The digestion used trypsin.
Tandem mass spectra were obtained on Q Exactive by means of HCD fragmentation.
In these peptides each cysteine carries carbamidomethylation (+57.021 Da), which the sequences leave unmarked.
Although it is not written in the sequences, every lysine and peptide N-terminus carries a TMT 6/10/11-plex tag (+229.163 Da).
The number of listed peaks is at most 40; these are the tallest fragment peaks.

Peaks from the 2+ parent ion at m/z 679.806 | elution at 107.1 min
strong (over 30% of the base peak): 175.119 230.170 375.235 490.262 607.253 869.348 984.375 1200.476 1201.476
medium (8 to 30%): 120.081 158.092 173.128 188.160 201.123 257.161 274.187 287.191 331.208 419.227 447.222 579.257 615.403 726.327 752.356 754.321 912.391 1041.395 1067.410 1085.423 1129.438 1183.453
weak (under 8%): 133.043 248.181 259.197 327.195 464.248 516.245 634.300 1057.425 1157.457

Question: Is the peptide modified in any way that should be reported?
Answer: No modification to report.

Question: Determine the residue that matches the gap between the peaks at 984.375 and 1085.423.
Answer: It works out to 101.048, which fits threonine (T) (residue mass 101.048).

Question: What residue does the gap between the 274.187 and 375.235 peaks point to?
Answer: Gap: 101.048 | Match: threonine (T) | Residue mass: 101.048

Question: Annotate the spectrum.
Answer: 175.119 y1 +R | 274.187 y2 +V | 375.235 y3 +T | 490.262 y4 +D | 752.356 y6 +FD | 912.391 y7 +C | 287.191 b1 +G | 447.222 b2 +C | 607.253 b3 +C | 754.321 b4 +F | 869.348 b5 +D | 984.375 b6 +D | 1085.423 b7 +T | 158.092 y1-NH3 | 257.161 y2-NH3 | 1067.410 b7-H2O | 259.197 a1 | 419.227 a2 | 579.257 a3 | 726.327 a4 | 1057.425 a7 | 173.128 internal TV-CO | 201.123 internal TV | 120.081 immonium F | 133.043 immonium C(cam) | 230.170 tag ion

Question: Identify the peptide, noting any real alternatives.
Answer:
1. GCCFDDTVR - firm

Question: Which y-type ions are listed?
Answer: y1, y2, y3, y4, y6 and y7.

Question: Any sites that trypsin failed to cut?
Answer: None present.

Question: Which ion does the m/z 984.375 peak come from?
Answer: m/z 984.375 is identified as b6, representing the first 6 residues (GCCFDD), charge 1+.

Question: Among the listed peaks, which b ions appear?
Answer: b1, b2, b3, b4, b5, b6 and b7.